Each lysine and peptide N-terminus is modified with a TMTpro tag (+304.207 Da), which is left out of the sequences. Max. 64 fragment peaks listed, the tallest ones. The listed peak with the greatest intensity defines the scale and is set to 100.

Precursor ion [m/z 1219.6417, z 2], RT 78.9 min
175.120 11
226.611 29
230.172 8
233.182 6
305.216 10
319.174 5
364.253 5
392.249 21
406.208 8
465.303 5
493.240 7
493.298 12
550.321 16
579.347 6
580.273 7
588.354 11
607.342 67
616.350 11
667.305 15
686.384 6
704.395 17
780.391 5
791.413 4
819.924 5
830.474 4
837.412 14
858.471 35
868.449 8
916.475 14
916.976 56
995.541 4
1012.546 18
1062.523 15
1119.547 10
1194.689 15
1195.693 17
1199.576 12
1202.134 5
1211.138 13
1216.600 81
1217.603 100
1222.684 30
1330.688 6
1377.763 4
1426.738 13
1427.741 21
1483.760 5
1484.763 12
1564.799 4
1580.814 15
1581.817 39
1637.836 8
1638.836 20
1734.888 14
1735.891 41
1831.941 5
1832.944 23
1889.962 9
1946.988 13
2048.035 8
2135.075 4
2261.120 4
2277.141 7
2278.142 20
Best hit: STGGPPGPGPLPGPQGLSSSSGSR
Confidence: 0.99
Modifications: only the fixed ones; Mass error: +6.8 ppm; Bond coverage: 20 of 23; From protein: Arf-GAP with GTPase, ANK repeat and PH domain-containing protein 2 (Agap2, Q3UHD9); Location: 349-372; Species: Mus musculus; Observed mass: 2437.269 Da
Peak identities: y1 175.12, y3 319.17, y4 406.21, y5 493.24, y6 580.27, y7 667.31, y8 780.39, y9 837.41, y11 1062.52, y12 1119.55, y13 1216.60, y15 1426.74, y16 1483.76, y17 1580.81, y18 1637.84, y19 1734.89, y20 1831.94, y20 2+ 916.48, b1 392.25, b2 493.30, b3 550.32, b4 607.34, b5 704.40, b7 858.47, b9 1012.55, b11 1222.68, y13-NH3 1199.58, b5-H2O 686.38, a1 364.25, a2 465.30, a4 579.35, a7 830.47, a11 1194.69, parent-NH3 2+ 1211.14, tag ion 305.22, a11 isotope 1195.69, y13 isotope 1217.60, y15 isotope 1427.74

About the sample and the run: Sample from Mus musculus. Experimental condition: run type: fraction series; material: neocortex; fraction: basic pH fraction 64. Proteins were proteolysed with trypsin. Instrument used: Orbitrap Exploris 480. Fragmentation used: HCD.